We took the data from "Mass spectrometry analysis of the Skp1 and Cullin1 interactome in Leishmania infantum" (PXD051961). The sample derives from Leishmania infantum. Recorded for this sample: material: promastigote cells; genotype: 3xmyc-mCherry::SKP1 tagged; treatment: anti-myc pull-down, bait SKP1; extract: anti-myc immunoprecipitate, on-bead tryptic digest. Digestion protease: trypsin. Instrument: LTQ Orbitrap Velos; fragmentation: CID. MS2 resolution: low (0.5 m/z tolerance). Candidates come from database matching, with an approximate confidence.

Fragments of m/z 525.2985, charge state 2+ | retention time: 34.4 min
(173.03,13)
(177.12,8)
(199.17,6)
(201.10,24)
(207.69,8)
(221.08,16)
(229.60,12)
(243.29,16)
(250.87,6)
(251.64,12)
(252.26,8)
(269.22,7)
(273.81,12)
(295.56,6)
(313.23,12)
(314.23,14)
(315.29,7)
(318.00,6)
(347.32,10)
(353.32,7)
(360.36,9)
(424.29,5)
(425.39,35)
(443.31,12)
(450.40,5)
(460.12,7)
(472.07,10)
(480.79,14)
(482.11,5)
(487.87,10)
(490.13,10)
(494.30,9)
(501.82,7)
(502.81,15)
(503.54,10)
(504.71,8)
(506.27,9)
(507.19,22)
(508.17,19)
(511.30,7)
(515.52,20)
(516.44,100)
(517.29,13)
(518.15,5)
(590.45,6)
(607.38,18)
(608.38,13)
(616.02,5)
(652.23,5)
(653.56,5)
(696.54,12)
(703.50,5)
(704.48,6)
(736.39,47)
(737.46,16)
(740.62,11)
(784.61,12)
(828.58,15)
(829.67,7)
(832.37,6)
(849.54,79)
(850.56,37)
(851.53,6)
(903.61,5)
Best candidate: SLIEFLEAK [near certain, 99%]
Elemental formula: C49H80N10O15; Bonds covered: 5 of 8; Organism: Leishmania infantum; Stretches of unproven order: S1-L2, F5-L6, E7-A8
Peak assignments: precursor-H2O 2+ 516.44; y7 849.54; y6 736.39; y7 iso1 850.56; y7 2+ 425.39; b2 201.10; y5 607.38; y6 iso1 737.46; b3 314.23; b4 443.31; y3 347.32; b6 703.50; b8 903.61